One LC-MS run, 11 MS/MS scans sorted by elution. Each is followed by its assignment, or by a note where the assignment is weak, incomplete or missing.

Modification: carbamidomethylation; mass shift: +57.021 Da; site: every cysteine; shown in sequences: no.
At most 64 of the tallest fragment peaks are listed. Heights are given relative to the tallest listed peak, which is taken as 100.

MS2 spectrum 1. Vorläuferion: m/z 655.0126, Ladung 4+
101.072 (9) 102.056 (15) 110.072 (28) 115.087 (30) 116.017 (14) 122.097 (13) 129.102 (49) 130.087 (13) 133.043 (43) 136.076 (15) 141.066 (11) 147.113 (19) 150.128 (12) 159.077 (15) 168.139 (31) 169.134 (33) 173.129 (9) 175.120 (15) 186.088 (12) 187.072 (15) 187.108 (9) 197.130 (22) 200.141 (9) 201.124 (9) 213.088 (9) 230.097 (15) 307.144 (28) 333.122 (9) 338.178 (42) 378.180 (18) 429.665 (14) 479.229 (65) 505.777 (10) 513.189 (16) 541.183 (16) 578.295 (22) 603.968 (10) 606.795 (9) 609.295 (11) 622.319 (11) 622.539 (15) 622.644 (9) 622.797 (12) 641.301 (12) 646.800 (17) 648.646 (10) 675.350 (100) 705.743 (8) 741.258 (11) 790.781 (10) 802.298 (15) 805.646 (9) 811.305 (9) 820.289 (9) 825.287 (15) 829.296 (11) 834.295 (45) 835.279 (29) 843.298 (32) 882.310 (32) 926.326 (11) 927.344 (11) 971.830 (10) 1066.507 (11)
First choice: ADCGHPCM[Oxidation]APCHTSSPCPVTACK
Chance of being right: 90%
Molecular formula: C102H161N33O36S6
Explained intensity: 55%
Organism: Homo sapiens
Peaks accounted for: y1 (147.113), y2 (307.144), y3 (378.180), y4 (479.229), y5 (578.295), y6 (675.350), y6^2+ (338.178), b2 (187.072), b5 (541.183), b12^2+ (705.743), b15^2+ (843.298), y1-H2O (129.102), y1-NH3 (130.087), b14-H2O^2+ (790.781), b15-H2O^2+ (834.295), a2 (159.077), a5 (513.189), internal PV-CO (169.134), internal VT-CO (173.129), internal PV (197.130), internal VT (201.124), internal TAC (333.122), immonium H (110.072), immonium C(cam) (133.043)

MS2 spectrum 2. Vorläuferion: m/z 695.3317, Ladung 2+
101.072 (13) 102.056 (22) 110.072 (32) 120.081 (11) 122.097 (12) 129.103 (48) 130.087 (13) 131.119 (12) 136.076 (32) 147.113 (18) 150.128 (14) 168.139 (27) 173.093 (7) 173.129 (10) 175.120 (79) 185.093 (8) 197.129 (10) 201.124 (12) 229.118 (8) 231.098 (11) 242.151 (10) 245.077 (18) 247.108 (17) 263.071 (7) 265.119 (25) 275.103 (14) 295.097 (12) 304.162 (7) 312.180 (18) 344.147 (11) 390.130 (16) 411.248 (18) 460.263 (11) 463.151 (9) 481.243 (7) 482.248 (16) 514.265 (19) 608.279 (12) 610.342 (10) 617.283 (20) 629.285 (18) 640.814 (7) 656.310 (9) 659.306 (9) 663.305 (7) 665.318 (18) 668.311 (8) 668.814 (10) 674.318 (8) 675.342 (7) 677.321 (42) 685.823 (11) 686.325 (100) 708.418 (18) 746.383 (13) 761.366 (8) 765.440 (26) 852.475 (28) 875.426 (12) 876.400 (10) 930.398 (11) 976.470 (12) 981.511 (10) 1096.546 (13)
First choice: ERLDDWDRER
Chance of being right: 95%
Molecular formula: C57H88N20O21
Explained intensity: 28%
Organism: Homo sapiens
Peaks accounted for: y1 (175.120), y2 (304.162), y3 (460.263), y5 (761.366), y6 (876.400), b4 (514.265), b5 (629.285), b7 (930.398), b9^2+ (608.279), a1 (102.056), prec-H2O^2+ (686.325), internal LDD (344.147)

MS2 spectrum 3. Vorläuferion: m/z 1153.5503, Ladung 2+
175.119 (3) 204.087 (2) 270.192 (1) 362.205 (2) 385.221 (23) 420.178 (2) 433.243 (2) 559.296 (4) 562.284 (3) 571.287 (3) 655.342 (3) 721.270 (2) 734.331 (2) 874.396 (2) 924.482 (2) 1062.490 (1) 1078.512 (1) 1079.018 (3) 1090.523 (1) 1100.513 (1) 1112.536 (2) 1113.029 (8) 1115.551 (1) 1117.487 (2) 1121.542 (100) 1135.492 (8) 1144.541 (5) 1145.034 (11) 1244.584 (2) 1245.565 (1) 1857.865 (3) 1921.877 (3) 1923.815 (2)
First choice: RLDGESSELQEQM[Oxidation]VEQQQR
Chance of being right: 90%
Molecular formula: C91H152N30O38S
Explained intensity: 77%
Organism: Homo sapiens
Peaks accounted for: y1 (175.119), y4 (559.296), y8 (1062.490), y16 (1921.877), b2 (270.192), b3 (385.221), b5 (571.287), b8 (874.396), b10 (1115.551), b11 (1244.584), y16-CH4SO (1857.865), prec-CH4SO^2+ (1121.542), prec-H2O^2+ (1144.541), prec-NH3^2+ (1145.034)

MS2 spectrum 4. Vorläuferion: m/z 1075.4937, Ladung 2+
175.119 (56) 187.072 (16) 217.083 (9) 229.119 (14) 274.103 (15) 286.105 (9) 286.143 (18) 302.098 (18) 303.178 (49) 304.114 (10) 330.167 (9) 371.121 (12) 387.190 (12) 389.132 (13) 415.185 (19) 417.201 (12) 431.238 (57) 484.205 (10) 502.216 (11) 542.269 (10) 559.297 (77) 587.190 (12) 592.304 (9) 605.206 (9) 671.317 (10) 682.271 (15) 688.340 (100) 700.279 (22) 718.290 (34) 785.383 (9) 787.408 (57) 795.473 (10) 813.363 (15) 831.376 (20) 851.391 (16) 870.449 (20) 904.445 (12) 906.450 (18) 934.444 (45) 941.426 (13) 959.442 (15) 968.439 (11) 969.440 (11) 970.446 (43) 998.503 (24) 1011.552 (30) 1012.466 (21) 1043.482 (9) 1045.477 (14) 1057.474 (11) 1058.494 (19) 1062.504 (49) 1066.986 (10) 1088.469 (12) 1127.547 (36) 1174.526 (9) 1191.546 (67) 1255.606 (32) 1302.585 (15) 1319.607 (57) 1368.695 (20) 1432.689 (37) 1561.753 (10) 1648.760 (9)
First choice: LDGESSELQEQM[Oxidation]VEQQQR
Chance of being right: 99%
Molecular formula: C85H140N26O37S
Explained intensity: 80%
Organism: Homo sapiens
Peaks accounted for: y1 (175.119), y2 (303.178), y3 (431.238), y4 (559.297), y5 (688.340), y6 (787.408), y7 (934.444), y8 (1062.504), y9 (1191.546), y10 (1319.607), y11 (1432.689), y13 (1648.760), b2 (229.119), b3 (286.143), b4 (415.185), b5 (502.216), b7 (718.290), b8 (831.376), b9 (959.442), b10 (1088.469), y4-NH3 (542.269), y5-NH3 (671.317), y7-CH4SO (870.449), y8-CH4SO (998.503), y8-NH3 (1045.477), y9-CH4SO (1127.547), y9-NH3 (1174.526), y10-CH4SO (1255.606), y10-NH3 (1302.585), y11-CH4SO (1368.695), b5-H2O (484.205), b7-H2O (700.279), b8-H2O (813.363), b9-H2O (941.426), a4 (387.190), prec-NH3^2+ (1066.986), internal GE (187.072), internal ES (217.083), internal GES (274.103), internal ESS-H2O (286.105), internal DGE (302.098), internal ESS (304.114), internal SEL (330.167), internal DGES (389.132), internal SSEL (417.201)

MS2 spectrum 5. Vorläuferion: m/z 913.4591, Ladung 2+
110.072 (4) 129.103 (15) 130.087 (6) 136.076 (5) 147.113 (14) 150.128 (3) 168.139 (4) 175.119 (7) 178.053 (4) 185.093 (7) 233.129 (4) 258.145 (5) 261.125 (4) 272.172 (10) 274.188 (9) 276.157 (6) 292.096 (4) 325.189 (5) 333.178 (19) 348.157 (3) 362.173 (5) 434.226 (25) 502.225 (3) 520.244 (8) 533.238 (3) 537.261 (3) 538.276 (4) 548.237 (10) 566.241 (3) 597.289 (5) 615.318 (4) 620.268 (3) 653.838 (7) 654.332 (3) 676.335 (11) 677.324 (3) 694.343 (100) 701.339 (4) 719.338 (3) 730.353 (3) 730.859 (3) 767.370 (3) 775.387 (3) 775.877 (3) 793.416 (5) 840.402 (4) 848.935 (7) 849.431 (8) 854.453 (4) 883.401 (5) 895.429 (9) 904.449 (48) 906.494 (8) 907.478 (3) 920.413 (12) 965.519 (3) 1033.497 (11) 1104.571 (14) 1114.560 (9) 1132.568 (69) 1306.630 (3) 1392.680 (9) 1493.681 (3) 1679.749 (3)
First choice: EFKDREDLVPYTGEK
Chance of being right: 99%
Molecular formula: C81H124N20O28
Explained intensity: 75%
Organism: Homo sapiens
Peaks accounted for: y1 (147.113), y2 (276.157), y3 (333.178), y4 (434.226), y5 (597.289), y6 (694.343), y7 (793.416), y8 (906.494), y11^2+ (653.838), y14^2+ (848.935), b4 (520.244), b7 (920.413), b8 (1033.497), b9 (1132.568), b10^2+ (615.318), b11 (1392.680), b13^2+ (775.877), b14^2+ (840.402), y1-H2O (129.103), y1-NH3 (130.087), y2-H2O (258.145), b9-H2O (1114.560), b13-NH3^2+ (767.370), a9 (1104.571), prec-H2O^2+ (904.449), internal PY-CO (233.129), internal PY (261.125), internal PYT (362.173), internal PYTGE (548.237), immonium Y (136.076), y14^2+ isotope (849.431)

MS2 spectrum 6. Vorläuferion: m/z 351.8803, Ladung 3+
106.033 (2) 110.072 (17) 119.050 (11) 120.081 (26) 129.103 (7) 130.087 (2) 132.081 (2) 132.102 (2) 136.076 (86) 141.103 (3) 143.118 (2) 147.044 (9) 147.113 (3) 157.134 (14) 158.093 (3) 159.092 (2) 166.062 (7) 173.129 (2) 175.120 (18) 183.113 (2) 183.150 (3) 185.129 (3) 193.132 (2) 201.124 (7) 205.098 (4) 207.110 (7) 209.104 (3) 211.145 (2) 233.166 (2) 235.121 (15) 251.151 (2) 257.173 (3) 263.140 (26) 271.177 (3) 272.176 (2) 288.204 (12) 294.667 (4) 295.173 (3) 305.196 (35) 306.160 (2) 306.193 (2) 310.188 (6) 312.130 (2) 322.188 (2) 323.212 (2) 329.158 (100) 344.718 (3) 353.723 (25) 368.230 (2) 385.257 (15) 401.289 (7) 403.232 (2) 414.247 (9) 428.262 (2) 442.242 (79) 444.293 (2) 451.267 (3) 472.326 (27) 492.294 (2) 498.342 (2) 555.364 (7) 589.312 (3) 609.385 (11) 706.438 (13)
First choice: HPLFIWLK
Chance of being right: 15%
Other contenders: HPLFLWLK (prob. 15%)
Peaks accounted for, taking the likeliest candidate: y1 (147.113), y5 (706.438), y5^2+ (353.723), y7^3+ (306.193), b2 (235.121), y1-H2O (129.103), y1-NH3 (130.087), y3-H2O (428.262), immonium H (110.072), immonium F (120.081), immonium W (159.092)

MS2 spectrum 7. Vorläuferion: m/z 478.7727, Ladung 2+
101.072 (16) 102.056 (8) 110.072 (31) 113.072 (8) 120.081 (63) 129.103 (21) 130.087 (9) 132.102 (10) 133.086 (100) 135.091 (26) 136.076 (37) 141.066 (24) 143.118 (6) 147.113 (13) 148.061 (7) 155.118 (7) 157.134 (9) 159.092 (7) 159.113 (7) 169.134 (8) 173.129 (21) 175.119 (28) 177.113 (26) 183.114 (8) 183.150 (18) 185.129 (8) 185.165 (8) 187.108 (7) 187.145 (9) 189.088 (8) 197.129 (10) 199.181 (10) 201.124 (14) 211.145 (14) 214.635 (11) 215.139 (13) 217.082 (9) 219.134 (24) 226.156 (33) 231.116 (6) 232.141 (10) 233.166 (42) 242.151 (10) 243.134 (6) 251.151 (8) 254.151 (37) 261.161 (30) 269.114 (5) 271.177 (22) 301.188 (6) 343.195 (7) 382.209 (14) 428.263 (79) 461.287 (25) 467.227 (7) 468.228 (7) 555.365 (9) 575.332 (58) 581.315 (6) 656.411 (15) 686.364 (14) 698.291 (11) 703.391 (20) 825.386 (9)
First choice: VGPQWKNK
Chance of being right: 50%
Peaks accounted for: y1 (147.113), y4 (575.332), y5 (703.391), b3 (254.151), b4 (382.209), y1-NH3 (130.087), y5-NH3 (686.364), a2 (129.103), a3 (226.156), immonium Q (101.072), immonium W (159.092)

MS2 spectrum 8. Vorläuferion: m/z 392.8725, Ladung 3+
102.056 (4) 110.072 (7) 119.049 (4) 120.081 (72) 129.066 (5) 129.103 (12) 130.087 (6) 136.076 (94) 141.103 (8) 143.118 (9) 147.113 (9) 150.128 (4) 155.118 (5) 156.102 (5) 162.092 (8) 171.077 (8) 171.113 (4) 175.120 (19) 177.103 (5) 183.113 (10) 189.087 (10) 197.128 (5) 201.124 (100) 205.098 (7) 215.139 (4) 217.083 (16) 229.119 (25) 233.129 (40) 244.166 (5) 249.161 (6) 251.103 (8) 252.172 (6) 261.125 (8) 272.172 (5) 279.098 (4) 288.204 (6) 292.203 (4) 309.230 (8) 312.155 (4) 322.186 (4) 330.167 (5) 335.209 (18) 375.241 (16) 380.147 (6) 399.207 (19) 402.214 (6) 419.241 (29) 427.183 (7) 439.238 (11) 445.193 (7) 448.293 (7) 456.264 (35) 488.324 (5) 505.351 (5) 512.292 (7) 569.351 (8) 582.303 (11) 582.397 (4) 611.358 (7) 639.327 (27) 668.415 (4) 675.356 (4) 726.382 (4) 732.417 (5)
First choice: TVEDVM[Oxidation]TPLR
Chance of being right: 98%
Molecular formula: C49H85N13O18S
Explained intensity: 20%
Organism: Homo sapiens
Peaks accounted for: y1 (175.120), y2 (288.204), b2 (201.124), b3 (330.167), b4 (445.193), y6-CH4SO (668.415), b2-H2O (183.113), b3-H2O (312.155), b4-H2O (427.183), immonium E (102.056)

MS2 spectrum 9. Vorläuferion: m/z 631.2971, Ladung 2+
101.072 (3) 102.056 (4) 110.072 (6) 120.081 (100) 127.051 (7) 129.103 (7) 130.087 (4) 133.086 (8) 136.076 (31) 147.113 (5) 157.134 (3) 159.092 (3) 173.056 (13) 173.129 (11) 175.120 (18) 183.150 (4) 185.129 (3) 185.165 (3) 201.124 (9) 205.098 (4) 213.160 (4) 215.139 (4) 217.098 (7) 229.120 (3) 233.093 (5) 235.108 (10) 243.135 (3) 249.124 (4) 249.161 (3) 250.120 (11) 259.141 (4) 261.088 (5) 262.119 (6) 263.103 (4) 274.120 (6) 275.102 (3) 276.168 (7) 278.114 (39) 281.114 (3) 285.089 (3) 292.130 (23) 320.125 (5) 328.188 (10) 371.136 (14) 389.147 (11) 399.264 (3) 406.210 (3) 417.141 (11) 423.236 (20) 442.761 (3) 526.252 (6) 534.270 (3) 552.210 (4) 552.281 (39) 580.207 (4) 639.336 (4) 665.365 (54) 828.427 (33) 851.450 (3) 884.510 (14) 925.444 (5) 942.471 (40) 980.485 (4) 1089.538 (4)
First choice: GDFNYLEEFK
Chance of being right: 70%
Peaks accounted for: y1 (147.113), y4 (552.281), y5 (665.365), y6 (828.427), y7 (942.471), y8 (1089.538), b2 (173.056), b3 (320.125), y1-H2O (129.103), y1-NH3 (130.087), y4-H2O (534.270), y7-NH3 (925.444), b4-NH3 (417.141), b5-NH3 (580.207), a3 (292.130), immonium E (102.056), immonium F (120.081), immonium Y (136.076)

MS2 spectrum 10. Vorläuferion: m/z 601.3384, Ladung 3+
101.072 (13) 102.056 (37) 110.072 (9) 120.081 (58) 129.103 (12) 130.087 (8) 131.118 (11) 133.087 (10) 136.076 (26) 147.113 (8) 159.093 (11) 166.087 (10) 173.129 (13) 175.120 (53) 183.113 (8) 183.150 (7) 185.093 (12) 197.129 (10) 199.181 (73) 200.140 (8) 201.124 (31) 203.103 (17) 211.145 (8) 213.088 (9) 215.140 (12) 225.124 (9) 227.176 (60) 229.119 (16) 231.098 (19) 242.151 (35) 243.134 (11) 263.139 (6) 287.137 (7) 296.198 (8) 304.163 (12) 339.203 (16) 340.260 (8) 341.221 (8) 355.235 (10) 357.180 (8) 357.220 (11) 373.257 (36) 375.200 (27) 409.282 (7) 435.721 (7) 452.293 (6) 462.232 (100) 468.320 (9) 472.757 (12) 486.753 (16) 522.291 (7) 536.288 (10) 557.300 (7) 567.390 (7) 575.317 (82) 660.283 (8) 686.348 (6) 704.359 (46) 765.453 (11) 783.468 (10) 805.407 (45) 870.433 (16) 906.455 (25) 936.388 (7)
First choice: LLLQVESLTTELSAER
Chance of being right: 99%
Molecular formula: C78H136N20O28
Explained intensity: 71%
Organism: Homo sapiens
Peaks accounted for: y1 (175.120), y2 (304.163), y3 (375.200), y4 (462.232), y5 (575.317), y6 (704.359), y7 (805.407), y8 (906.455), b2 (227.176), b3 (340.260), b4 (468.320), b5 (567.390), b7 (783.468), y2-NH3 (287.137), y5-H2O (557.300), y6-H2O (686.348), b7-H2O (765.453), a2 (199.181), internal SL-CO (173.129), internal SL-H2O (183.113), internal TT-H2O (185.093), internal LT-H2O (197.129), internal SL (201.124), internal TT (203.103), internal TE-H2O (213.088), internal LT (215.140), internal EL-H2O (225.124), internal VE (229.119), internal TE (231.098), internal LQ (242.151), internal EL (243.134), internal LQV (341.221), internal LLQ (355.235), internal QVE (357.180), immonium Q (101.072), immonium E (102.056)

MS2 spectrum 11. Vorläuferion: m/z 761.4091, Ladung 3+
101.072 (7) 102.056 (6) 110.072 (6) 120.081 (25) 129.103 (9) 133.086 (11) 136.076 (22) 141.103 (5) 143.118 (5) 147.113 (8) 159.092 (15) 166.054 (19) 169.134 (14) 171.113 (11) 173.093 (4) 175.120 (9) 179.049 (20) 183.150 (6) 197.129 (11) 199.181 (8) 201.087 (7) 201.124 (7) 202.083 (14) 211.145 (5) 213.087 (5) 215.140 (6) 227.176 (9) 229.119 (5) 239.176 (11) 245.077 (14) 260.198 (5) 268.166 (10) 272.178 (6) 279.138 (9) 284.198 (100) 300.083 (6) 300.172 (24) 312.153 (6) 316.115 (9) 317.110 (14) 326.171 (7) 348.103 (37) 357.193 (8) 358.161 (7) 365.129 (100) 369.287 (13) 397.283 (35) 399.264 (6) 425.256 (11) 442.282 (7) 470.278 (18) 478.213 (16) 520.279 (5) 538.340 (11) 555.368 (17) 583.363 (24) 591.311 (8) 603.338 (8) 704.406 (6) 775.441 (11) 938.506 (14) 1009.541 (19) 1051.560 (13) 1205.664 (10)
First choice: FSIVGTRSNDPVAYALAEMLK
Chance of being right: 90%
Molecular formula: C102H164N26O31S
Explained intensity: 16%
Organism: Homo sapiens
Peaks accounted for: y1 (147.113), y2 (260.198), y4 (520.279), y6 (704.406), y7 (775.441), y8 (938.506), y9 (1009.541), y11 (1205.664), y11^2+ (603.338), y1-H2O (129.103), immonium E (102.056), immonium F (120.081), immonium Y (136.076)

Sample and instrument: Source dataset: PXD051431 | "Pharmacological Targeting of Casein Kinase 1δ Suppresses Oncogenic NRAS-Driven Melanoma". This one is from Homo sapiens. Recorded for this sample: strain: SK-MEL-103; material: cells; treatment: bait: FLAG-S-NRAS Q61R; extract: tandem affinity purification (anti-FLAG then S-protein). Digested with trypsin. Data were collected with HCD fragmentation on Q Exactive.